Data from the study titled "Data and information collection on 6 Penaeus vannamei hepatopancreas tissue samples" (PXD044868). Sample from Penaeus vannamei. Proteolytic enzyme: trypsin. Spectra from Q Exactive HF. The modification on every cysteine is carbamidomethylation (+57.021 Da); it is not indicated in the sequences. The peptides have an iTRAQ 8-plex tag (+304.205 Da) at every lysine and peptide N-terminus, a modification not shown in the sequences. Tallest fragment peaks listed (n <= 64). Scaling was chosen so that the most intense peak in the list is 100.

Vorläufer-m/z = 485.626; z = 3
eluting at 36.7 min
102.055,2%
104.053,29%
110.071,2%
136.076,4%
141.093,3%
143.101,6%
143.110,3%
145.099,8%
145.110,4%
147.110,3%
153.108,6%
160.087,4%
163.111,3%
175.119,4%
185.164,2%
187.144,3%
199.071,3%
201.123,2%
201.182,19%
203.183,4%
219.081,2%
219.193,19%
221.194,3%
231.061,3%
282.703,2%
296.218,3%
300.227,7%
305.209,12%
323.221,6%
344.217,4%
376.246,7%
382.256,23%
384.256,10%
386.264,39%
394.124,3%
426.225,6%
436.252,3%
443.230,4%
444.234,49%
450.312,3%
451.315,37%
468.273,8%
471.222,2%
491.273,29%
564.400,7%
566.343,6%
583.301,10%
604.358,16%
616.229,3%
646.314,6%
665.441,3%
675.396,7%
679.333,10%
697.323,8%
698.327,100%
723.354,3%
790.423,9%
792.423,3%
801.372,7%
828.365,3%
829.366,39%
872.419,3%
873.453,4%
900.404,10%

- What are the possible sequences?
  ADLADTLK
Confidence in the match: 99%
Alternative assignments: none close

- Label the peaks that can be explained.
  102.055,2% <?>
104.053,29% <?>
110.071,2% <?>
136.076,4% <?>
141.093,3% <?>
143.101,6% <?>
143.110,3% <?>
145.099,8% <?>
145.110,4% <?>
147.110,3% <?>
153.108,6% <?>
160.087,4% <?>
163.111,3% <?>
175.119,4% <?>
185.164,2% <?>
187.144,3% <?>
199.071,3% <?>
201.123,2% <?>
201.182,19% <?>
203.183,4% <?>
219.081,2% <?>
219.193,19% <?>
221.194,3% <?>
231.061,3% <?>
282.703,2% <y2++>
296.218,3% <?>
300.227,7% <?>
305.209,12% <cleaved tag>
323.221,6% <?>
344.217,4% <?>
376.246,7% <b1>
382.256,23% <?>
384.256,10% <?>
386.264,39% <?>
394.124,3% <?>
426.225,6% <?>
436.252,3% <?>
443.230,4% <?>
444.234,49% <?>
450.312,3% <?>
451.315,37% <y1>
468.273,8% <?>
471.222,2% <?>
491.273,29% <b2>
564.400,7% <y2>
566.343,6% <?>
583.301,10% <?>
604.358,16% <b3>
616.229,3% <?>
646.314,6% <?>
665.441,3% <y3>
675.396,7% <b4>
679.333,10% <?>
697.323,8% <?>
698.327,100% <?>
723.354,3% <?>
790.423,9% <b5>
792.423,3% <?>
801.372,7% <?>
828.365,3% <?>
829.366,39% <?>
872.419,3% <?>
873.453,4% <b6-H2O>
900.404,10% <?>

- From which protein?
  Serine proteinase inhibitor B3 (SERPINB3, A0A0N9MP48), residues 313 to 320; the same sequence is also encoded elsewhere (other genes: 1).

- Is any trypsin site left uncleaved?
  No missed sites.

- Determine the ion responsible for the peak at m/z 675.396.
  m/z 675.396: b4, the first 4 residues (ADLA), charge 1+.

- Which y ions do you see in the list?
  y1, y2 and y3.